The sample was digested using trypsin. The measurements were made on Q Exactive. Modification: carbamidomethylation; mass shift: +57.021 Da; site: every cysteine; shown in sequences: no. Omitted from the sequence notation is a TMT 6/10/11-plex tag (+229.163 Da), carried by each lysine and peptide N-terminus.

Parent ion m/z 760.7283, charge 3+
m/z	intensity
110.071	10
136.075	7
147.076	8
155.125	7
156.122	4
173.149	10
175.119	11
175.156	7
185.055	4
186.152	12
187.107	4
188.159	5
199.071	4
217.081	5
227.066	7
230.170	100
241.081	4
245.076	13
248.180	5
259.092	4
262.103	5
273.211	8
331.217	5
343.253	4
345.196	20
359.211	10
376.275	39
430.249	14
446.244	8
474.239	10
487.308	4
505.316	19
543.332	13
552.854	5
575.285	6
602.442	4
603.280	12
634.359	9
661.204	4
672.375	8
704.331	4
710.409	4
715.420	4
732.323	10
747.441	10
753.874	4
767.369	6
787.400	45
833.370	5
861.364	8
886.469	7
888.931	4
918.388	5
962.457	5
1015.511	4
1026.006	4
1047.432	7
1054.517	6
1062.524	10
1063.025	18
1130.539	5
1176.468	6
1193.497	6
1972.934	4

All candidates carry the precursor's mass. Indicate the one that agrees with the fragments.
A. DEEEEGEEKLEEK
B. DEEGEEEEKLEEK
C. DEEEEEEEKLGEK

(A)

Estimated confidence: secure
Fragment matches: [(230.170, "tag ion"), (345.196, "b1+"), (376.275, "y1+"), (446.244, "a2+"), (474.239, "b2+"), (487.308, "y2-H2O+"), (505.316, "y2+"), (552.854, "y5++"), (575.285, "a3+"), (603.280, "b3+"), (634.359, "y3+"), (704.331, "a4+"), (710.409, "y8++"), (732.323, "b4+"), (747.441, "y4+"), (767.369, "b9++"), (833.370, "a5+"), (861.364, "b5+"), (918.388, "b6+"), (1047.432, "b7+"), (1176.468, "b8+")]